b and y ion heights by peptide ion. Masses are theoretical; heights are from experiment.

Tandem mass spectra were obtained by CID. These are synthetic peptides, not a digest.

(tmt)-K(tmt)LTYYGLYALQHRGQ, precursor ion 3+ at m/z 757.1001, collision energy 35
294.218 = 4 (b1++)
350.760 = 4 (b2++)
360.199 = 5 (y3)
369.704 = 2 (y6++)
401.284 = 19 (b3++)
405.222 = 3 (y7++)
482.815 = 19 (b4++)
486.754 = 5 (y8++)
497.258 = 21 (y4)
543.296 = 3 (y9++)
564.347 = 31 (b5++)
571.807 = 3 (y10++)
587.428 = 4 (b1)
592.858 = 100 (b6++)
625.316 = 21 (y5)
649.400 = 98 (b7++)
653.339 = 5 (y11++)
700.512 = 4 (b2)
730.931 = 67 (b8++)
738.401 = 26 (y6)
766.450 = 56 (b9++)
801.560 = 3 (b3)
809.438 = 36 (y7)
822.992 = 22 (b10++)
841.936 = 2 (y14++)
887.021 = 27 (b11++)
955.551 = 12 (b12++)
964.623 = 5 (b4)
972.501 = 34 (y8)
1033.601 = 2 (b13++)
1062.112 = 2 (b14++)
1085.585 = 5 (y9)
1127.687 = 4 (b5)
1142.607 = 16 (y10)
1184.708 = 6 (b6)
1297.792 = 6 (b7)
1305.670 = 7 (y11)
1460.855 = 1 (b8)
1468.733 = 3 (y12)
1531.892 = 1 (b9)
1569.781 = 1 (y13)

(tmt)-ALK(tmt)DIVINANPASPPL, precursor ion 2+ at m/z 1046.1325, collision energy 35
326.207 = 16 (y3)
413.239 = 3 (y4)
414.291 = 2 (b2)
581.329 = 7 (y6)
663.431 = 5 (b8++)
695.372 = 2 (y7)
698.950 = 11 (b9++)
755.971 = 50 (b10++)
771.549 = 2 (b3)
804.498 = 10 (b11++)
840.016 = 40 (b12++)
880.452 = 2 (y9)
883.532 = 100 (b13++)
886.576 = 10 (b4)
932.059 = 3 (b14++)
980.585 = 10 (b15++)
993.536 = 1 (y10)
999.660 = 5 (b5)
1098.729 = 9 (b6)
1211.813 = 12 (b7)
1325.856 = 4 (b8)
1396.893 = 8 (b9)
1510.936 = 26 (b10)
1679.026 = 5 (b12)
1766.058 = 42 (b13)

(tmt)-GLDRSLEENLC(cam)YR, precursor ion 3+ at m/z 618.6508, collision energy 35
175.119 = 5 (y1)
287.192 = 20 (b1)
336.206 = 15 (b4++)
338.182 = 15 (y2)
379.722 = 10 (b5++)
400.276 = 10 (b2)
427.695 = 10 (y6++)
436.264 = 15 (b6++)
492.216 = 15 (y7++)
498.213 = 15 (y3)
500.785 = 65 (b7++)
515.303 = 60 (b3)
565.306 = 45 (b8++)
592.274 = 15 (y9++)
611.297 = 10 (y4)
622.328 = 15 (b9++)
670.325 = 100 (y10++)
671.404 = 15 (b4)
678.870 = 20 (b10++)
725.340 = 45 (y5)
727.838 = 5 (y11++)
758.885 = 65 (b11++)
784.380 = 20 (y12++)
840.417 = 60 (b12++)
854.383 = 40 (y6)
983.425 = 20 (y7)
1096.509 = 10 (y8)
1183.541 = 10 (y9)

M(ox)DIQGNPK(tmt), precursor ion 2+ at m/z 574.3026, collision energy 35
263.070 = 10 (b2)
376.276 = 33 (y1)
443.271 = 9 (y6++)
473.328 = 100 (y2)
500.785 = 2 (y7++)
504.212 = 15 (b4)
561.234 = 5 (b5)
587.371 = 8 (y3)
644.393 = 37 (y4)
675.277 = 34 (b6)
772.451 = 30 (y5)
885.536 = 4 (y6)

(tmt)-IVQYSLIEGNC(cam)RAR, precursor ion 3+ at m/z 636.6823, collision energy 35
246.156 = 14 (y2)
343.254 = 43 (b1)
402.257 = 14 (y3)
442.323 = 43 (b2)
488.243 = 14 (y8++)
544.785 = 43 (y9++)
562.288 = 14 (y4)
570.381 = 100 (b3)
669.833 = 14 (y11++)
733.445 = 86 (b4)
783.396 = 100 (y13++)
820.477 = 71 (b5)
831.945 = 57 (b12++)
862.395 = 14 (y7)
867.464 = 100 (b13++)
933.561 = 100 (b6)
1046.645 = 29 (b7)
1175.595 = 43 (y10)

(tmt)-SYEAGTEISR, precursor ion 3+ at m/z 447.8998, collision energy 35
131.579 = 2 (y2++)
175.119 = 25 (y1)
252.642 = 2 (y4++)
262.151 = 23 (y2)
303.166 = 14 (y5++)
317.202 = 5 (b1)
331.677 = 27 (y6++)
367.196 = 27 (y7++)
375.235 = 52 (y3)
431.717 = 55 (y8++)
480.266 = 93 (b2)
504.278 = 45 (y4)
513.249 = 9 (y9++)
605.325 = 30 (y5)
609.308 = 61 (b3)
662.347 = 100 (y6)
680.345 = 14 (b4)
733.384 = 20 (y7)
737.367 = 5 (b5)
862.427 = 5 (y8)

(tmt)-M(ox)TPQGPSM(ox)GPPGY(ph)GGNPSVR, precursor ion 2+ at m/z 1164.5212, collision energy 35
377.206 = 7 (b1)
458.272 = 23 (y4)
478.253 = 17 (b2)
572.315 = 4 (y5)
575.306 = 2 (b3)
629.337 = 4 (y6)
686.358 = 10 (y7)
692.789 = 1 (y13++)
703.365 = 20 (b4)
760.386 = 11 (b5)
813.343 = 4 (y16++)
857.439 = 2 (b6)
877.372 = 5 (y17++)
925.898 = 3 (y18++)
929.388 = 3 (y8)
944.471 = 11 (b7)
976.422 = 8 (y19++)
986.409 = 9 (y9)
1083.462 = 100 (y10)
1091.506 = 52 (b8)
1148.528 = 14 (b9)
1180.515 = 19 (y11)
1237.536 = 25 (y12)
1245.581 = 2 (b10)
1384.572 = 7 (y13)
1399.655 = 1 (b12)
1471.604 = 6 (y14)
1568.656 = 14 (y15)
1625.678 = 17 (y16)
1642.684 = 4 (b13)
1753.736 = 3 (y17)
1756.727 = 3 (b15)
1850.789 = 27 (y18)
1870.770 = 13 (b16)
1951.837 = 6 (y19)

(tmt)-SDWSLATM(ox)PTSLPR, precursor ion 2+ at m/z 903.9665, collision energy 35
317.202 = 7 (b1)
432.229 = 100 (b2)
618.308 = 27 (b3)
670.388 = 47 (y6)
705.341 = 27 (b4)
817.424 = 7 (y7)
818.425 = 40 (b5)
889.462 = 27 (b6)
918.471 = 13 (y8)
989.508 = 13 (y9)
990.509 = 33 (b7)
1102.593 = 13 (y10)
1137.545 = 20 (b8)
1189.625 = 13 (y11)
1375.704 = 40 (y12)

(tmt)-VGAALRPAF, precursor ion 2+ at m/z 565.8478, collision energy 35
237.123 = 3 (y2)
302.184 = 1 (y5++)
329.239 = 23 (b1)
334.176 = 21 (y3)
386.260 = 7 (b2)
399.263 = 100 (b6++)
447.790 = 3 (b7++)
457.297 = 17 (b3)
483.308 = 21 (b8++)
490.277 = 5 (y4)
528.334 = 34 (b4)
603.361 = 4 (y5)
641.418 = 23 (b5)
674.398 = 10 (y6)
745.436 = 7 (y7)
797.519 = 9 (b6)
802.457 = 75 (y8)

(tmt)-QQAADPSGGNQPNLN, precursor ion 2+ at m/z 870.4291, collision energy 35
358.229 = 4 (b1)
457.241 = 53 (y4)
486.287 = 5 (b2)
557.324 = 11 (b3)
585.299 = 11 (y5)
628.362 = 37 (b4)
699.342 = 4 (y6)
743.389 = 95 (b5)
756.363 = 5 (y7)
813.385 = 21 (y8)
840.441 = 4 (b6)
927.473 = 19 (b7)
984.495 = 5 (b8)
997.470 = 56 (y10)
1041.516 = 4 (b9)
1112.497 = 26 (y11)
1155.559 = 14 (b10)
1183.534 = 5 (y12)
1254.571 = 4 (y13)
1283.618 = 100 (b11)
1382.630 = 2 (y14)
1494.714 = 2 (b13)

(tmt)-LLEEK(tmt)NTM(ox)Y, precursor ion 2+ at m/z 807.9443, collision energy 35
329.117 = 2 (y2)
343.254 = 29 (b1)
430.164 = 1 (y3)
456.338 = 23 (b2)
515.757 = 1 (y6++)
536.344 = 23 (b5++)
544.207 = 1 (y4)
580.279 = 5 (y7++)
585.381 = 41 (b3)
593.366 = 28 (b6++)
636.821 = 1 (y8++)
643.890 = 100 (b7++)
714.424 = 35 (b4)
717.407 = 69 (b8++)
901.465 = 20 (y5)
1030.508 = 24 (y6)
1071.681 = 9 (b5)
1159.550 = 18 (y7)
1185.724 = 7 (b6)
1272.634 = 26 (y8)
1286.772 = 4 (b7)

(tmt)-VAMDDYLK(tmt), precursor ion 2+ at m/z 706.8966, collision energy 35
329.239 = 24 (b1)
376.276 = 26 (y1)
400.276 = 16 (b2)
489.360 = 12 (y2)
531.316 = 12 (b3)
646.343 = 61 (b4)
652.423 = 100 (y3)
761.370 = 91 (b5)
767.450 = 58 (y4)
882.477 = 18 (y5)
924.433 = 17 (b6)
1013.518 = 25 (y6)
1037.517 = 21 (b7)
1084.555 = 54 (y7)